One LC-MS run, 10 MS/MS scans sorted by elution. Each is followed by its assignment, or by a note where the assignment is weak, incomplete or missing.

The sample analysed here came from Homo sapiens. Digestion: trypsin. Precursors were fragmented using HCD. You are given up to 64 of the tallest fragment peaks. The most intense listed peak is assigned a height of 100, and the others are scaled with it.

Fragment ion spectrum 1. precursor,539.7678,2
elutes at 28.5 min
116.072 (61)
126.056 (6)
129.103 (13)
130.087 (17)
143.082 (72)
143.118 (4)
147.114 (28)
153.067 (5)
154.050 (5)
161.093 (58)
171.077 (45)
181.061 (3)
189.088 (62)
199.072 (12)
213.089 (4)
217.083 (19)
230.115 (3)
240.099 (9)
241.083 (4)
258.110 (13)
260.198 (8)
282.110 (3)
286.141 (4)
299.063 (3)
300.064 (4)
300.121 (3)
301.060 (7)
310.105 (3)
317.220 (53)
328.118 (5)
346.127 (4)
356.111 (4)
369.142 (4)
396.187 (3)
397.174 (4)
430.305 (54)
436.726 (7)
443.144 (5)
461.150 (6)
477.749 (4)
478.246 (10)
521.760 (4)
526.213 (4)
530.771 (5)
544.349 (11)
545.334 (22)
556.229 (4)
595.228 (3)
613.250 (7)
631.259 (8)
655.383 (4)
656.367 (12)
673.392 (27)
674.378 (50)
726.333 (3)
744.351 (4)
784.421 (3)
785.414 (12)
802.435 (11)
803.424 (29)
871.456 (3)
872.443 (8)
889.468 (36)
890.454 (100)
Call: STSEEN[Deamidated]IGIK
Confidence: very likely
Backbone bonds with an ion: 8 of 9; Taxon: Homo sapiens; Neutral mass: 1077.521 Da
Annotated peaks:
116.072 (61) ?
126.056 (6) ?
129.103 (13) y1-18
130.087 (17) y1-17
143.082 (72) ?
143.118 (4) ?
147.114 (28) y1
153.067 (5) ?
154.050 (5) ?
161.093 (58) a2
171.077 (45) b2-18
181.061 (3) ?
189.088 (62) b2
199.072 (12) int. SE-18
213.089 (4) ?
217.083 (19) int. SE
230.115 (3) ?
240.099 (9) ?
241.083 (4) ?
258.110 (13) b3-18
260.198 (8) y2
282.110 (3) ?
286.141 (4) int. N[Deamidated]IG
299.063 (3) ?
300.064 (4) ?
300.121 (3) ?
301.060 (7) ?
310.105 (3) ?
317.220 (53) y3
328.118 (5) int. SEE-18
346.127 (4) int. SEE
356.111 (4) ?
369.142 (4) ?
396.187 (3) ?
397.174 (4) ?
430.305 (54) y4
436.726 (7) y8-18^2
443.144 (5) ?
461.150 (6) ?
477.749 (4) ?
478.246 (10) ?
521.760 (4) ?
526.213 (4) ?
530.771 (5) prec-18^2
544.349 (11) ?
545.334 (22) y5
556.229 (4) ?
595.228 (3) ?
613.250 (7) ?
631.259 (8) ?
655.383 (4) ?
656.367 (12) y6-18
673.392 (27) ?
674.378 (50) y6
726.333 (3) ?
744.351 (4) ?
784.421 (3) ?
785.414 (12) y7-18
802.435 (11) ?
803.424 (29) y7
871.456 (3) ?
872.443 (8) y8-18
889.468 (36) ?
890.454 (100) y8

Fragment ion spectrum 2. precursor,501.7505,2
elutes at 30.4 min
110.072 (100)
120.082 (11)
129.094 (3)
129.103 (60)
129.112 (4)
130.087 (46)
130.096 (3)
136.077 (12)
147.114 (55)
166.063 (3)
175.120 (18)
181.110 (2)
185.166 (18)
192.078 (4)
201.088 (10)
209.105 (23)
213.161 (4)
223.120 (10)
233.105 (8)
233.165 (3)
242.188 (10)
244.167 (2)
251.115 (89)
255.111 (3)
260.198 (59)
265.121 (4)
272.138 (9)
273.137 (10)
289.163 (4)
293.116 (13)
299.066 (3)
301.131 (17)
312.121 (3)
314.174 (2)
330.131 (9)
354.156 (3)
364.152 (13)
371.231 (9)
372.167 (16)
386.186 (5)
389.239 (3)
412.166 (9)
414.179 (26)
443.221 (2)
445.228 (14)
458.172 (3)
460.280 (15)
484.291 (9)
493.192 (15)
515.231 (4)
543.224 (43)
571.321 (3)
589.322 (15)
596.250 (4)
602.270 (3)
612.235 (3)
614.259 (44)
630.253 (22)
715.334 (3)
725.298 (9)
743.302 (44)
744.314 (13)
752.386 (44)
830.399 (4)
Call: [Acetyl]-AHYEAEIK
Confidence: near certain
Backbone bonds with an ion: 7 of 7; Taxon: Homo sapiens; Neutral mass: 1001.486 Da
Annotated peaks:
110.072 (100) imm(H)
120.082 (11) ?
129.094 (3) ?
129.103 (60) y1-18
129.112 (4) ?
130.087 (46) y1-17
130.096 (3) ?
136.077 (12) imm(Y)
147.114 (55) y1
166.063 (3) ?
175.120 (18) ?
181.110 (2) ?
185.166 (18) ?
192.078 (4) ?
201.088 (10) int. EA
209.105 (23) ?
213.161 (4) ?
223.120 (10) a2
233.105 (8) b2-18
233.165 (3) ?
242.188 (10) y2-18
244.167 (2) ?
251.115 (89) b2
255.111 (3) ?
260.198 (59) y2
265.121 (4) int. YE-28
272.138 (9) ?
273.137 (10) int. HY-28
289.163 (4) ?
293.116 (13) int. YE
299.066 (3) ?
301.131 (17) int. HY
312.121 (3) int. EAE-18
314.174 (2) int. AEI
330.131 (9) int. EAE
354.156 (3) ?
364.152 (13) int. YEA
371.231 (9) y3-18
372.167 (16) ?
386.186 (5) a3
389.239 (3) y3
412.166 (9) ?
414.179 (26) b3
443.221 (2) ?
445.228 (14) y7^2
458.172 (3) ?
460.280 (15) y4
484.291 (9) ?
493.192 (15) int. YEAE
515.231 (4) a4
543.224 (43) b4
571.321 (3) ?
589.322 (15) y5
596.250 (4) b5-18
602.270 (3) ?
612.235 (3) ?
614.259 (44) b5
630.253 (22) ?
715.334 (3) ?
725.298 (9) b6-18
743.302 (44) b6
744.314 (13) ?
752.386 (44) y6
830.399 (4) ?

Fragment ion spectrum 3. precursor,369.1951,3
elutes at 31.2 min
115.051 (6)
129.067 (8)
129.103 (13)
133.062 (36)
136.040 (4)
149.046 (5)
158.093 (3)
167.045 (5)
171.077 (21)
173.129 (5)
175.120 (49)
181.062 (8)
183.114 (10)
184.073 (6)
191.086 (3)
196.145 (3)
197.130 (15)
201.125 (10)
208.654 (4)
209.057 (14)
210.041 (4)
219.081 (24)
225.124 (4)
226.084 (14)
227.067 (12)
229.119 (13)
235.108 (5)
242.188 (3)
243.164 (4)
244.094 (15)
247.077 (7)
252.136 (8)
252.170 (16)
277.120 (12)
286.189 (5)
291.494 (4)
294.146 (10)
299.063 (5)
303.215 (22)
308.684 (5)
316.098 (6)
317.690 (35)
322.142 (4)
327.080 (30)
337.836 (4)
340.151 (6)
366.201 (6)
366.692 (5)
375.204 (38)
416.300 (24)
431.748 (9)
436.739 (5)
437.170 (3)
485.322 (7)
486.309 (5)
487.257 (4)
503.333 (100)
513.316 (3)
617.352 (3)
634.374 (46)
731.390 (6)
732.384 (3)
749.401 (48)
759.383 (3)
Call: N[Deamidated]QIDMSLKR
Confidence: likely
Could also be: NQ[Deamidated]IDMSLKR (long shot)
The site of the modification is ambiguous.
Taxon: Homo sapiens; Neutral mass: 1104.563 Da
Annotated peaks (first sequence):
115.051 (6) ?
129.067 (8) ?
129.103 (13) ?
133.062 (36) ?
136.040 (4) ?
149.046 (5) ?
158.093 (3) y1-17
167.045 (5) ?
171.077 (21) ?
173.129 (5) int. SL-28
175.120 (49) y1
181.062 (8) ?
183.114 (10) int. SL-18
184.073 (6) ?
191.086 (3) int. MS-28
196.145 (3) ?
197.130 (15) ?
201.125 (10) int. SL
208.654 (4) y3^2
209.057 (14) ?
210.041 (4) ?
219.081 (24) int. MS
225.124 (4) ?
226.084 (14) b2-18
227.067 (12) b2-17
229.119 (13) int. ID
235.108 (5) ?
242.188 (3) int. LK
243.164 (4) y4-18^2
244.094 (15) b2
247.077 (7) int. DM
252.136 (8) ?
252.170 (16) y4^2
277.120 (12) ?
286.189 (5) y2-17
291.494 (4) ?
294.146 (10) ?
299.063 (5) ?
303.215 (22) y2
308.684 (5) y5-18^2
316.098 (6) ?
317.690 (35) y5^2
322.142 (4) ?
327.080 (30) ?
337.836 (4) ?
340.151 (6) b3-17
366.201 (6) y6-18^2
366.692 (5) y6-17^2
375.204 (38) y6^2
416.300 (24) y3
431.748 (9) y7^2
436.739 (5) ?
437.170 (3) ?
485.322 (7) y4-18
486.309 (5) y4-17
487.257 (4) ?
503.333 (100) y4
513.316 (3) ?
617.352 (3) y5-17
634.374 (46) y5
731.390 (6) y6-18
732.384 (3) ?
749.401 (48) y6
759.383 (3) ?

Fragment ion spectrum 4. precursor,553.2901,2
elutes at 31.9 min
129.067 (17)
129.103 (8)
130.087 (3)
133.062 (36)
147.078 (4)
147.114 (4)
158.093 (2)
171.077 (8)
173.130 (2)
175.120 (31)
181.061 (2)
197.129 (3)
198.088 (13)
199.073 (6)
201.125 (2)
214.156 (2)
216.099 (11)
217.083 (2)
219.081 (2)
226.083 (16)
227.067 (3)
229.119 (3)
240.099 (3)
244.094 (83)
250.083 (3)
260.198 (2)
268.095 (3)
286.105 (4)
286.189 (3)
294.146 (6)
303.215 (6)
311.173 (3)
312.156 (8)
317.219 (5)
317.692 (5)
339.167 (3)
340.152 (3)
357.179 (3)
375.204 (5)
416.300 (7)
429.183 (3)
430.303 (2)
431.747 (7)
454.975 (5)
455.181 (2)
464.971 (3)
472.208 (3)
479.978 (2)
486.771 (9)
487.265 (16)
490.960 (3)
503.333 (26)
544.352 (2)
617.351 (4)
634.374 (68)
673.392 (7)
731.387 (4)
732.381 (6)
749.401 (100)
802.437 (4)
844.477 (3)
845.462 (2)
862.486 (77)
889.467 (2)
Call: NQ[Deamidated]IDMSLKR
Confidence: toss-up
Could also be: N[Deamidated]QIDMSLKR (toss-up)
The site of the modification is ambiguous.
Taxon: Homo sapiens; Neutral mass: 1104.566 Da
Annotated peaks (first sequence):
129.067 (17) ?
129.103 (8) ?
130.087 (3) ?
133.062 (36) ?
147.078 (4) ?
147.114 (4) ?
158.093 (2) y1-17
171.077 (8) ?
173.130 (2) int. SL-28
175.120 (31) y1
181.061 (2) ?
197.129 (3) ?
198.088 (13) ?
199.073 (6) ?
201.125 (2) int. SL
214.156 (2) ?
216.099 (11) a2
217.083 (2) ?
219.081 (2) int. MS
226.083 (16) b2-18
227.067 (3) b2-17
229.119 (3) int. ID
240.099 (3) ?
244.094 (83) b2
250.083 (3) ?
260.198 (2) ?
268.095 (3) ?
286.105 (4) ?
286.189 (3) y2-17
294.146 (6) ?
303.215 (6) y2
311.173 (3) ?
312.156 (8) ?
317.219 (5) ?
317.692 (5) y5^2
339.167 (3) b3-18
340.152 (3) b3-17
357.179 (3) b3
375.204 (5) y6^2
416.300 (7) y3
429.183 (3) ?
430.303 (2) ?
431.747 (7) y7^2
454.975 (5) ?
455.181 (2) b4-17
464.971 (3) ?
472.208 (3) b4
479.978 (2) ?
486.771 (9) ?
487.265 (16) y8-18^2
490.960 (3) ?
503.333 (26) y4
544.352 (2) ?
617.351 (4) y5-17
634.374 (68) y5
673.392 (7) ?
731.387 (4) y6-18
732.381 (6) y6-17
749.401 (100) y6
802.437 (4) ?
844.477 (3) y7-18
845.462 (2) y7-17
862.486 (77) y7
889.467 (2) ?

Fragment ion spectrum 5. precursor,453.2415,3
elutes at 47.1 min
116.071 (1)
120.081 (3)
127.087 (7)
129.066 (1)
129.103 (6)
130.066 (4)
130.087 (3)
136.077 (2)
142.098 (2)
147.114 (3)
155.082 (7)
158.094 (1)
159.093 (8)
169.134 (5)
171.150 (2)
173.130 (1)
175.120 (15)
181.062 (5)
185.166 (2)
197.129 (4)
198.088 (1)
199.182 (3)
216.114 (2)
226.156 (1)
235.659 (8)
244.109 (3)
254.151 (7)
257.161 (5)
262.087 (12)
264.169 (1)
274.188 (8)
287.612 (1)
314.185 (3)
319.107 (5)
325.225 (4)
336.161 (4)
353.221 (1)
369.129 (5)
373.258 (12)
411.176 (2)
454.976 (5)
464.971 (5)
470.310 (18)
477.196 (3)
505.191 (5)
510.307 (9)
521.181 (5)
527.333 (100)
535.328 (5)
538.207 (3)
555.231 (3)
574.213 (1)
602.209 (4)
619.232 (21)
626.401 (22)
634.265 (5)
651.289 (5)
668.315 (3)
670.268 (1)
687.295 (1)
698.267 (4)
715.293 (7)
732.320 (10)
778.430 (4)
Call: NM[Oxidation]GWNLVGPVVR
Confidence: near certain
Backbone bonds with an ion: 10 of 11; Taxon: Homo sapiens; Neutral mass: 1356.703 Da
Annotated peaks:
116.071 (1) ?
120.081 (3) ?
127.087 (7) int. GP-28
129.066 (1) ?
129.103 (6) ?
130.066 (4) ?
130.087 (3) ?
136.077 (2) ?
142.098 (2) ?
147.114 (3) ?
155.082 (7) int. GP
158.094 (1) y1-17
159.093 (8) imm(W)
169.134 (5) int. PV-28
171.150 (2) ?
173.130 (1) ?
175.120 (15) y1
181.062 (5) ?
185.166 (2) ?
197.129 (4) int. PV
198.088 (1) b2-64
199.182 (3) ?
216.114 (2) int. GW-28
226.156 (1) ?
235.659 (8) y4^2
244.109 (3) int. GW
254.151 (7) int. VGP
257.161 (5) y2-17
262.087 (12) b2
264.169 (1) y5^2
274.188 (8) y2
287.612 (1) ?
314.185 (3) ?
319.107 (5) b3
325.225 (4) ?
336.161 (4) ?
353.221 (1) int. VGPV
369.129 (5) ?
373.258 (12) y3
411.176 (2) ?
454.976 (5) ?
464.971 (5) ?
470.310 (18) y4
477.196 (3) a4
505.191 (5) b4
510.307 (9) y5-17
521.181 (5) ?
527.333 (100) y5
535.328 (5) ?
538.207 (3) ?
555.231 (3) b5-64
574.213 (1) ?
602.209 (4) b5-17
619.232 (21) b5
626.401 (22) y6
634.265 (5) ?
651.289 (5) ?
668.315 (3) b6-64
670.268 (1) ?
687.295 (1) ?
698.267 (4) ?
715.293 (7) b6-17
732.320 (10) b6
778.430 (4) ?

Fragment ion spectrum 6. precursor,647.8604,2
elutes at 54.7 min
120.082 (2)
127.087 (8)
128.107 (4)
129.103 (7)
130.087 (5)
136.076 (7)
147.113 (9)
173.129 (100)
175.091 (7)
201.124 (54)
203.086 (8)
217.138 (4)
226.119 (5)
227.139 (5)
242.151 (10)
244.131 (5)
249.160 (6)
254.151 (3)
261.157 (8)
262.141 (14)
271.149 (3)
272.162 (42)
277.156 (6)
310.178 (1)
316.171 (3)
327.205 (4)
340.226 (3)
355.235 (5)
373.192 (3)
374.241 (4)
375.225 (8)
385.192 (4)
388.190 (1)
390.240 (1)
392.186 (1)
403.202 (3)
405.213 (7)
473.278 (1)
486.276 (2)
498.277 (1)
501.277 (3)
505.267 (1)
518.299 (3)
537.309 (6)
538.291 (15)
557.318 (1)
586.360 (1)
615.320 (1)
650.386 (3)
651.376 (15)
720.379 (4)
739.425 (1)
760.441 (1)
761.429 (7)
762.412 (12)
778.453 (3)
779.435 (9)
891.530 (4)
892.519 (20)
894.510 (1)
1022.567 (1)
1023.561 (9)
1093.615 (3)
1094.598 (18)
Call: SLAMLQLYIN[Deamidated]K
Confidence: near certain
Backbone bonds with an ion: 9 of 10; Taxon: Homo sapiens; Neutral mass: 1293.706 Da
Annotated peaks:
120.082 (2) ?
127.087 (8) ?
128.107 (4) ?
129.103 (7) y1-18
130.087 (5) y1-17
136.076 (7) imm(Y)
147.113 (9) y1
173.129 (100) a2
175.091 (7) int. AM-28
201.124 (54) b2
203.086 (8) int. AM
217.138 (4) ?
226.119 (5) ?
227.139 (5) ?
242.151 (10) int. LQ
244.131 (5) y2-18
249.160 (6) int. LY-28
254.151 (3) b3-18
261.157 (8) ?
262.141 (14) y2
271.149 (3) ?
272.162 (42) b3
277.156 (6) int. LY
310.178 (1) ?
316.171 (3) int. LAM
327.205 (4) ?
340.226 (3) ?
355.235 (5) int. LQL
373.192 (3) int. MLQ
374.241 (4) ?
375.225 (8) y3
385.192 (4) b4-18
388.190 (1) ?
390.240 (1) int. LYI
392.186 (1) int. YIN[Deamidated]
403.202 (3) b4
405.213 (7) int. QLY
473.278 (1) ?
486.276 (2) int. MLQL
498.277 (1) b5-18
501.277 (3) ?
505.267 (1) int. LYIN[Deamidated]
518.299 (3) int. LQLY
537.309 (6) ?
538.291 (15) y4
557.318 (1) ?
586.360 (1) ?
615.320 (1) ?
650.386 (3) ?
651.376 (15) y5
720.379 (4) ?
739.425 (1) b7-18
760.441 (1) ?
761.429 (7) ?
762.412 (12) y6-17
778.453 (3) ?
779.435 (9) y6
891.530 (4) ?
892.519 (20) y7
894.510 (1) ?
1022.567 (1) ?
1023.561 (9) y8
1093.615 (3) ?
1094.598 (18) y9

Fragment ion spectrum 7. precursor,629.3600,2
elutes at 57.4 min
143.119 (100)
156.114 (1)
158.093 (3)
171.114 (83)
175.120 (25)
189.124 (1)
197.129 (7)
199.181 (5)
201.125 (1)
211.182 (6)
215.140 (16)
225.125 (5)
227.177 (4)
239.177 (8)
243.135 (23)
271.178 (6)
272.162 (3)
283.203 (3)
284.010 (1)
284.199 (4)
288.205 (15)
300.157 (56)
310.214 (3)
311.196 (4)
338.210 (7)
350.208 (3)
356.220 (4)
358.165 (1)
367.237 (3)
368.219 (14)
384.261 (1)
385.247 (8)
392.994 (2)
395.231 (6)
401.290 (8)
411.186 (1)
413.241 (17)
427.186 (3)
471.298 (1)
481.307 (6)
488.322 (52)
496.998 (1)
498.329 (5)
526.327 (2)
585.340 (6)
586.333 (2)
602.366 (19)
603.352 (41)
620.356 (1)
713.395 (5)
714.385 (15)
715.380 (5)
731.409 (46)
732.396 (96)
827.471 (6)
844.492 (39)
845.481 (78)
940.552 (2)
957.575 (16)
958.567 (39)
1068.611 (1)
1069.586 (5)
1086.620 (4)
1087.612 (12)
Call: GLELLEN[Deamidated]SLLR
Confidence: very likely
Backbone bonds with an ion: 9 of 10; Taxon: Homo sapiens; Neutral mass: 1256.705 Da
Annotated peaks:
143.119 (100) a2
156.114 (1) ?
158.093 (3) y1-17
171.114 (83) b2
175.120 (25) y1
189.124 (1) ?
197.129 (7) ?
199.181 (5) int. LL-28
201.125 (1) int. SL
211.182 (6) ?
215.140 (16) int. LE-28
225.125 (5) int. LE-18
227.177 (4) int. LL
239.177 (8) ?
243.135 (23) int. LE
271.178 (6) y2-17
272.162 (3) a3
283.203 (3) ?
284.010 (1) ?
284.199 (4) ?
288.205 (15) y2
300.157 (56) b3
310.214 (3) ?
311.196 (4) ?
338.210 (7) int. LEL-18
350.208 (3) ?
356.220 (4) int. LEL
358.165 (1) int. LEN[Deamidated]
367.237 (3) ?
368.219 (14) ?
384.261 (1) y3-17
385.247 (8) a4
392.994 (2) ?
395.231 (6) b4-18
401.290 (8) y3
411.186 (1) ?
413.241 (17) b4
427.186 (3) ?
471.298 (1) y4-17
481.307 (6) ?
488.322 (52) y4
496.998 (1) ?
498.329 (5) a5
526.327 (2) b5
585.340 (6) y5-18
586.333 (2) ?
602.366 (19) ?
603.352 (41) y5
620.356 (1) prec-18^2
713.395 (5) ?
714.385 (15) y6-18
715.380 (5) ?
731.409 (46) ?
732.396 (96) y6
827.471 (6) y7-18
844.492 (39) ?
845.481 (78) y7
940.552 (2) y8-18
957.575 (16) ?
958.567 (39) y8
1068.611 (1) ?
1069.586 (5) y9-18
1086.620 (4) ?
1087.612 (12) y9

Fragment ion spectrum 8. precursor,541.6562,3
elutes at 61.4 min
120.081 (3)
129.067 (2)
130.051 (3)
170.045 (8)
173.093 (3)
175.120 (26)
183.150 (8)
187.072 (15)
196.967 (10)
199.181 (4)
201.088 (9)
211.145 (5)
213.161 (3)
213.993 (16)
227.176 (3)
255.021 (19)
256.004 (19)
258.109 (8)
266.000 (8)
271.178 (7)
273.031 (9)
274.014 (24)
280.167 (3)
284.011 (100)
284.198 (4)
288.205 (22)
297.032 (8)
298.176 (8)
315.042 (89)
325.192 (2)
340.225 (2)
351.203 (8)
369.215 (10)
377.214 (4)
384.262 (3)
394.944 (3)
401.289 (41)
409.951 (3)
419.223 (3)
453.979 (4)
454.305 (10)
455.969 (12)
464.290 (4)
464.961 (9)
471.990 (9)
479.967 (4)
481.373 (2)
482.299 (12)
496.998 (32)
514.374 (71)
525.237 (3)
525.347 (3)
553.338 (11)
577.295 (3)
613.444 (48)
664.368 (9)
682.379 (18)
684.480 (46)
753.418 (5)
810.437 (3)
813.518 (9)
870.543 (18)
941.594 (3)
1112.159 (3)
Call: PLSALAEAGEAVLLLR
Confidence: near certain
Backbone bonds with an ion: 14 of 15; Taxon: Homo sapiens; Neutral mass: 1621.947 Da
Annotated peaks:
120.081 (3) ?
129.067 (2) int. AG
130.051 (3) ?
170.045 (8) ?
173.093 (3) int. AE-28
175.120 (26) y1
183.150 (8) a2
187.072 (15) int. GE
196.967 (10) ?
199.181 (4) int. LL-28
201.088 (9) int. AE
211.145 (5) b2
213.161 (3) int. VL
213.993 (16) ?
227.176 (3) int. LL
255.021 (19) ?
256.004 (19) ?
258.109 (8) int. EAG
266.000 (8) ?
271.178 (7) y2-17
273.031 (9) ?
274.014 (24) ?
280.167 (3) b3-18
284.011 (100) ?
284.198 (4) int. AVL
288.205 (22) y2
297.032 (8) ?
298.176 (8) b3
315.042 (89) ?
325.192 (2) ?
340.225 (2) ?
351.203 (8) b4-18
369.215 (10) b4
377.214 (4) ?
384.262 (3) y3-17
394.944 (3) ?
401.289 (41) y3
409.951 (3) ?
419.223 (3) ?
453.979 (4) ?
454.305 (10) a5
455.969 (12) ?
464.290 (4) b5-18
464.961 (9) ?
471.990 (9) ?
479.967 (4) ?
481.373 (2) ?
482.299 (12) b5
496.998 (32) ?
514.374 (71) y4
525.237 (3) ?
525.347 (3) ?
553.338 (11) b6
577.295 (3) ?
613.444 (48) y5
664.368 (9) b7-18
682.379 (18) b7
684.480 (46) y6
753.418 (5) b8
810.437 (3) b9
813.518 (9) y7
870.543 (18) y8
941.594 (3) ?
1112.159 (3) ?

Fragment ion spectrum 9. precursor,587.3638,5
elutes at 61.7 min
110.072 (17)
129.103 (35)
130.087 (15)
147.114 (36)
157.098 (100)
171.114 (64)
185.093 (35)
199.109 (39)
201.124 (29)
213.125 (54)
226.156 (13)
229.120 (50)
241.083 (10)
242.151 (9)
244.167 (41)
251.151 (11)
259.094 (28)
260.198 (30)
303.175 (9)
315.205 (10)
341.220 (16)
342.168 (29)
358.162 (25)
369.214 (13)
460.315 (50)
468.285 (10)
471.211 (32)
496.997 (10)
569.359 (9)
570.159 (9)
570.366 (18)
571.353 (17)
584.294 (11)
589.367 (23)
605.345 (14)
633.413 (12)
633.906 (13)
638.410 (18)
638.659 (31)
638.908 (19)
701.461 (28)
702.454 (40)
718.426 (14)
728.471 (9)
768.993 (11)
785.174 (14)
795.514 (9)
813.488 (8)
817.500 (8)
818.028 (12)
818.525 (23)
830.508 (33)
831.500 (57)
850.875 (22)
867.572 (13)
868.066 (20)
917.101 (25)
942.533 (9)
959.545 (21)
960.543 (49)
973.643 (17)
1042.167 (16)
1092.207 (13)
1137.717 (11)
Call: SPPTPTGLVHLVVVAAKKLVNRLQVAPK
Confidence: very likely
Backbone bonds with an ion: 13 of 27; Taxon: Homo sapiens; Neutral mass: 2931.783 Da
Annotated peaks:
110.072 (17) imm(H)
129.103 (35) y1-18
130.087 (15) y1-17
147.114 (36) y1
157.098 (100) a2
171.114 (64) ?
185.093 (35) b2
199.109 (39) ?
201.124 (29) ?
213.125 (54) ?
226.156 (13) y2-18
229.120 (50) ?
241.083 (10) ?
242.151 (9) int. VAA
244.167 (41) y2
251.151 (11) ?
259.094 (28) ?
260.198 (30) ?
303.175 (9) ?
315.205 (10) y3
341.220 (16) int. LQV
342.168 (29) ?
358.162 (25) ?
369.214 (13) int. PTGL
460.315 (50) ?
468.285 (10) int. PTGLV
471.211 (32) ?
496.997 (10) ?
569.359 (9) y10^2
570.159 (9) ?
570.366 (18) ?
571.353 (17) ?
584.294 (11) ?
589.367 (23) ?
605.345 (14) int. PTGLVH
633.413 (12) y11^2
633.906 (13) ?
638.410 (18) ?
638.659 (31) ?
638.908 (19) ?
701.461 (28) ?
702.454 (40) ?
718.426 (14) ?
728.471 (9) ?
768.993 (11) ?
785.174 (14) ?
795.514 (9) ?
813.488 (8) ?
817.500 (8) ?
818.028 (12) y15^2
818.525 (23) y23^3
830.508 (33) ?
831.500 (57) ?
850.875 (22) y24^3
867.572 (13) y16^2
868.066 (20) y16^2 13C
917.101 (25) y17^2
942.533 (9) ?
959.545 (21) ?
960.543 (49) ?
973.643 (17) y18^2
1042.167 (16) y19^2
1092.207 (13) ?
1137.717 (11) y10

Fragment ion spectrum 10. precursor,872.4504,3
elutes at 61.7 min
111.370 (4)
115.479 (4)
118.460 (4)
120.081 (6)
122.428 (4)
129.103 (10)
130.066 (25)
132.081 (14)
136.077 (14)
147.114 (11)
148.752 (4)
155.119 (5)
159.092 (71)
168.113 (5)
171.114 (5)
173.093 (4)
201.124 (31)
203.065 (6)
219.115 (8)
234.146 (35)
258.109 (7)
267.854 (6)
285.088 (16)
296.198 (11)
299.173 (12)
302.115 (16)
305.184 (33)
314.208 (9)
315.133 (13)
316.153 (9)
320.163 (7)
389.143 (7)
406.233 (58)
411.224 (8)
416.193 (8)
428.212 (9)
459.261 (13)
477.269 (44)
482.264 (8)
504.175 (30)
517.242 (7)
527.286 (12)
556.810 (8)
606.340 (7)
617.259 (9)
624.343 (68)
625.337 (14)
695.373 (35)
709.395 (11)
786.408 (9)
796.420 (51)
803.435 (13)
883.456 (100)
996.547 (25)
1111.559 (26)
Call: LGQEVYLSLLSDWDLSTAFATASK
Confidence: near certain
Backbone bonds with an ion: 16 of 23; Taxon: Homo sapiens; Neutral mass: 2614.329 Da
Annotated peaks:
111.370 (4) ?
115.479 (4) ?
118.460 (4) ?
120.081 (6) imm(F)
122.428 (4) ?
129.103 (10) y1-18
130.066 (25) ?
132.081 (14) ?
136.077 (14) imm(Y)
147.114 (11) y1
148.752 (4) ?
155.119 (5) ?
159.092 (71) imm(W)
168.113 (5) ?
171.114 (5) b2
173.093 (4) int. TA
201.124 (31) int. LS
203.065 (6) ?
219.115 (8) int. AF
234.146 (35) y2
258.109 (7) int. QE
267.854 (6) ?
285.088 (16) ?
296.198 (11) int. LSL-18
299.173 (12) b3
302.115 (16) int. DW
305.184 (33) y3
314.208 (9) int. LSL
315.133 (13) int. GQE
316.153 (9) int. LSD
320.163 (7) int. TAF
389.143 (7) ?
406.233 (58) y4
411.224 (8) ?
416.193 (8) ?
428.212 (9) b4
459.261 (13) y5-18
477.269 (44) y5
482.264 (8) ?
504.175 (30) int. SDWD
517.242 (7) ?
527.286 (12) b5
556.810 (8) ?
606.340 (7) ?
617.259 (9) ?
624.343 (68) y6
625.337 (14) ?
695.373 (35) y7
709.395 (11) ?
786.408 (9) b7-17
796.420 (51) y8
803.435 (13) b7
883.456 (100) y9
996.547 (25) y10
1111.559 (26) y11